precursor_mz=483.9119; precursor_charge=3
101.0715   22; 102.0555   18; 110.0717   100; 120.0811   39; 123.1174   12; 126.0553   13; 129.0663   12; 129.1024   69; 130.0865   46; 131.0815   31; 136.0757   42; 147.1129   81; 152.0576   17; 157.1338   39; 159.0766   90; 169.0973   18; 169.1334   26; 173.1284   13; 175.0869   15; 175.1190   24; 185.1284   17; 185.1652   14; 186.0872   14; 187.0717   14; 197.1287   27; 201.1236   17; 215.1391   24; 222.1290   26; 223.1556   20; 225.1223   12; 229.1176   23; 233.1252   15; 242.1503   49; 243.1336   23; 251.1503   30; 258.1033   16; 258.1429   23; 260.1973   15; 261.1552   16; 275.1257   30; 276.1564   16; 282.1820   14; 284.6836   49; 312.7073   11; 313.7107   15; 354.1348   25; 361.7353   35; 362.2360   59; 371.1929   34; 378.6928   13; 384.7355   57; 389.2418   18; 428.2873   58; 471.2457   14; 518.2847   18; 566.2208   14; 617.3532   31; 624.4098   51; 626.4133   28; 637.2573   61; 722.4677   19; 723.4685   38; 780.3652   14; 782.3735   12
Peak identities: 102.0555 E immonium; 110.0717 H immonium; 129.1024 y1-H2O+; 130.0865 y1-NH3+; 147.1129 y1+; 258.1429 y2-H2O+; 276.1564 y2+; 389.2418 y3+; 471.2457 int(VELE); 518.2847 y4+; 566.2208 b5+; 617.3532 y5+; 637.2573 b6+
Sequence: SEHPDAPVVELEK
Probability correct: 99%
Also possible: none in contention
PTMs: none; Elemental formula: C63H100N16O23; Precursor error: -0.6 ppm; Bonds covered: 7 of 12; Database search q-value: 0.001; Source protein: Calx-beta domain-containing protein (ncx-1, G5EF08); Protein positions: 324-336; Protein's organism: Caenorhabditis elegans; Observed mass: 1448.714 Da; Residues the ladder does not order: S1-D5, P7-V8

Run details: Organisms in this study: Caenorhabditis elegans and Homo sapiens. The proteins had been digested by trypsin. Spectra were acquired by HCD fragmentation; the instrument was Q Exactive HF.